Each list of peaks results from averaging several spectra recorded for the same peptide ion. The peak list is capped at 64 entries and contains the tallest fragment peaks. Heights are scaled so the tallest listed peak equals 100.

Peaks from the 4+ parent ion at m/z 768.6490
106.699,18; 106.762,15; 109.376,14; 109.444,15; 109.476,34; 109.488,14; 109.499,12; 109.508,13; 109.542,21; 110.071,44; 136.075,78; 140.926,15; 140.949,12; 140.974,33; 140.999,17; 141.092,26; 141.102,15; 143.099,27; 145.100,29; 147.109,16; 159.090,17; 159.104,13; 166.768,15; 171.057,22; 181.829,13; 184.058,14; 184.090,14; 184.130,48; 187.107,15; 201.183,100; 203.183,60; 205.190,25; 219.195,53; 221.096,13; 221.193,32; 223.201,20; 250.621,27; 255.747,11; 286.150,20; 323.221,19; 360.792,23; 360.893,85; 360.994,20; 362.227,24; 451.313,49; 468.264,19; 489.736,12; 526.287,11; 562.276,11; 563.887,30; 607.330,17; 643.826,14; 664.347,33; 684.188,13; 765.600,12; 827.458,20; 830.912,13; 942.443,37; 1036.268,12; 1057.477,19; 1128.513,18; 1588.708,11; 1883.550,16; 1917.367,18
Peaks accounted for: y1 +K(+304.21) 451.313, y13 2+ 830.912, b1 +(+304.21)-G 362.227, b4 +GST 607.330, b5 +G 664.347, b7 +YD 942.443, b8 +N(+0.98) 1057.477, b9 +A 1128.513, imm Y 136.075
Peptide: (+304.21)-GGSTGYDN(+0.98)AVALPAGGRGDEEELVK(+304.21) (fairly high, 90%)
Mods: an iTRAQ 8-plex tag on the N-terminus, deamidation on N8 and an iTRAQ 8-plex tag on K25; Formula: C117[13C]14H211N35[15N]2O47; Intensity explained: 19%; Backbone bonds with an ion: 8 of 24

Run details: Sample origin: Arabidopsis thaliana. Acquired with HCD fragmentation.